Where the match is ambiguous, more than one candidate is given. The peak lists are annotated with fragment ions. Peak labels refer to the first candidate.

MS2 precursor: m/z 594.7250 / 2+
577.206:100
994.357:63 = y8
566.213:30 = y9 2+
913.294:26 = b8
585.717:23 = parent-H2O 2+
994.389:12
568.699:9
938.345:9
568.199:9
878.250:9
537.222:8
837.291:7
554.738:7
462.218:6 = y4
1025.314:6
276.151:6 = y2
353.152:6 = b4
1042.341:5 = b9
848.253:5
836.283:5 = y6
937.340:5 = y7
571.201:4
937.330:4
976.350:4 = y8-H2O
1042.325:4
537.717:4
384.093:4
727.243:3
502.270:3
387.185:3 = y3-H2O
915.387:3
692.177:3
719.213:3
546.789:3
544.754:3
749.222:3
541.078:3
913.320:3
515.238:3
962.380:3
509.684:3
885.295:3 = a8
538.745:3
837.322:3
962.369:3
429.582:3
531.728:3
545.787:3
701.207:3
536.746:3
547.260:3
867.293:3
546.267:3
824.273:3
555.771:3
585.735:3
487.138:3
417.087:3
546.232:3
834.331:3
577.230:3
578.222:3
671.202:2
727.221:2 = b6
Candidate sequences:
* GHGTY[+79.9663]MGEEK (99%)
Modified residues: phosphorylation on Y5
Theoretical neutral mass: 1187.4318 Da
Mass error: +3.0 ppm
Intensity explained: 39%
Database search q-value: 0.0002
Taxon: Homo sapiens
Order not shown by the fragments: Y5-M6, G7-E8

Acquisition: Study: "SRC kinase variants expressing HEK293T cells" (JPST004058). organism=Homo sapiens. Recorded for this sample: strain: HEK293T; material: cell lysate; extract: TiO2 phosphopeptide enrichment. The sample was digested using trypsin.